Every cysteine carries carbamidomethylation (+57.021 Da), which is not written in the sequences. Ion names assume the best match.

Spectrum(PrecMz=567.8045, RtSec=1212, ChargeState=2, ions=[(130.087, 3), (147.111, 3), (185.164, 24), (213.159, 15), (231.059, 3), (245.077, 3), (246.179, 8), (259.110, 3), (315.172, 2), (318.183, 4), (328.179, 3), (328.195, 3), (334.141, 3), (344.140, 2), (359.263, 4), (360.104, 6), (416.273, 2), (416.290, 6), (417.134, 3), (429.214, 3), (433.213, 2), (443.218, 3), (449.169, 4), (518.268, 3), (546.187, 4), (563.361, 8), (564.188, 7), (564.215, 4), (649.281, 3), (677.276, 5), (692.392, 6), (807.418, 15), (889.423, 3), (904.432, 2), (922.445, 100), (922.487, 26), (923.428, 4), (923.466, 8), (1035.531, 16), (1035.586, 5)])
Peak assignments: 130.087: y1-NH3 | 147.111: y1 | 185.164: a2 | 213.159: b2 | 231.059: internal DD | 245.077: internal DE | 246.179: y2 | 359.263: y3 | 360.104: internal DDE | 518.268: y9^2 | 692.392: y6 | 807.418: y7 | 889.423: b8 | 904.432: y8-H2O | 922.445: y8 | 1035.531: y9
Interpretation: VLDDEFGIVK
Chance of being right: 99%
Calculated mass: 1133.5968 Da | Precursor mass error: -2.1 ppm | Neutral mass: 1133.594 Da

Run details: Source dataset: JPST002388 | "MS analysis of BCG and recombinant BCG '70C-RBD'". Recorded for this sample: organism: Mycobacterium bovis BCG; medium: Sauton medium; extract: SDS-PAGE gel band, in-gel trypsin digest. Enzymatic digestion was performed using trypsin. Source instrument: TripleTOF 5600.